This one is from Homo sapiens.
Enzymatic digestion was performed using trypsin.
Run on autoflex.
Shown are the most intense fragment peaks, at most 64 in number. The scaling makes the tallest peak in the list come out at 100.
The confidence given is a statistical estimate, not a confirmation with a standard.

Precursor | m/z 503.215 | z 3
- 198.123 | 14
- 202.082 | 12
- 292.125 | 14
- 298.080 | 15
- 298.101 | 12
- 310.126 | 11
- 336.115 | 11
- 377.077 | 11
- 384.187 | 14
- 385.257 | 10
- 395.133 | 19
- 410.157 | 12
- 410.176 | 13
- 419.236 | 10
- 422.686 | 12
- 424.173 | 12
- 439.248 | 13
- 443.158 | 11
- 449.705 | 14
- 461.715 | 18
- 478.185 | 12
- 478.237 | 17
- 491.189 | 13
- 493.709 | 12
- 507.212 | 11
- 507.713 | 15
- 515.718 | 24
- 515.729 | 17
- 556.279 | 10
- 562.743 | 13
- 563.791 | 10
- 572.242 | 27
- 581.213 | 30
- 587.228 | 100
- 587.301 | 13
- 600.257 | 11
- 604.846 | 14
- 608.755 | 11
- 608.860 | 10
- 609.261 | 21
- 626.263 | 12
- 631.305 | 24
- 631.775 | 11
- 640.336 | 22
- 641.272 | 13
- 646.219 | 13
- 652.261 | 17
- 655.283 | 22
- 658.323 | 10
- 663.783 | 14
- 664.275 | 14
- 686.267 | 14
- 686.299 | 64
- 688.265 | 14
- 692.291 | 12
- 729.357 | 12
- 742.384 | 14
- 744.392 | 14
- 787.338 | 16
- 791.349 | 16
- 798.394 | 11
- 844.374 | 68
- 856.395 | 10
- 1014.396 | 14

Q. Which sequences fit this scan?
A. YQGEWGTVC[+57.0215]HDR
Probability correct: 99%

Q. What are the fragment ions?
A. 587.228 y4+, 844.374 y7+, 686.299 y5+, 515.729 y8++, 787.338 y6+, 663.783 y11-H2O++, 292.125 b2+, 664.275 b5+, 410.176 y3-NH3+, 422.686 y7++, 478.185 b4+, 608.755 y10++, 507.212 y8-NH3++, 600.257 y10-NH3++

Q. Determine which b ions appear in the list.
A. b2, b4 and b5.

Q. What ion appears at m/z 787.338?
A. The ion y6+ accounts for m/z 787.338: the last 6 residues (TVCHDR), charge 1+.